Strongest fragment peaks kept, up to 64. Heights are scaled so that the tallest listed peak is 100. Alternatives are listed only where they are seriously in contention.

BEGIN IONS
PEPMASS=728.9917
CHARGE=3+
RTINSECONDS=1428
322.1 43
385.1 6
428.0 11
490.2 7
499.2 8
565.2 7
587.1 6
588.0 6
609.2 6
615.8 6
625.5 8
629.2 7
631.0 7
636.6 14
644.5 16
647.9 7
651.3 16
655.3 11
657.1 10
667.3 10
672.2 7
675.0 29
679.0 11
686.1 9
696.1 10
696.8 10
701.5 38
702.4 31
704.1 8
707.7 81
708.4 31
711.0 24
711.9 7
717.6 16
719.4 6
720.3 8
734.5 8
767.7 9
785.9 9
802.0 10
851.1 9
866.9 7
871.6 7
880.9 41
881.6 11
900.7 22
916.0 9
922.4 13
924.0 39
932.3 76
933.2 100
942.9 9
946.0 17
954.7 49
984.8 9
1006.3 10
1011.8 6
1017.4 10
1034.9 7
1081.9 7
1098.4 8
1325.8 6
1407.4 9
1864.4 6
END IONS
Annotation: y2 322.1, y15+++ 636.6, y10++ 644.5, y5 651.3, b5 655.3, y16+++ 675.0, y11++ 701.5, b11++ 704.1, b12++ 767.7, y14++ 880.9, b15++ 932.3, y15++ 954.7, b16++ 1006.3, y16++ 1011.8, b8-H2O 1017.4
ID: YNM[Oxidation]TEQDHELEKTLDM[Oxidation]R
Confidence in the match: almost certain
Could also be: -
Molecular formula: C89H141N25O35S2
Calculated monoisotopic mass: 2183.9463 Da
Mass error: +3.2 ppm
Intensity explained: 35%
Protein match: Glutamate synthase (NADH) large subunit (C8U37_10539, A0A2T5IMV9)
Protein positions: 1228-1244
Organism: Trichococcus patagoniensis
Observed mass: 2183.953 Da
Residues the ladder does not order: T4-E5, H8-E11, T13-D15

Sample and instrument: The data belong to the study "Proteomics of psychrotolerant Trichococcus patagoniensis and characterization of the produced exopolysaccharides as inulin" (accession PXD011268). The sample was obtained from Trichococcus patagoniensis. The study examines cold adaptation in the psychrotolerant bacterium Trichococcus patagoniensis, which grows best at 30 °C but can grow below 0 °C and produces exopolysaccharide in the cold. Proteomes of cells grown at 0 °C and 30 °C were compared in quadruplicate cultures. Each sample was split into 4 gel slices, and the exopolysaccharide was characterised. Conditions of this sample: strain: DSM 18806T; material: cells; treatment: growth at 30 °C; extract: French press lysate, in-gel tryptic digest; fraction: gel slice d. The protease used was trypsin. The mass spectrometer used was LTQ Orbitrap, with CID as the fragmentation method. Fragment masses are of low resolution, good to about 0.5 m/z.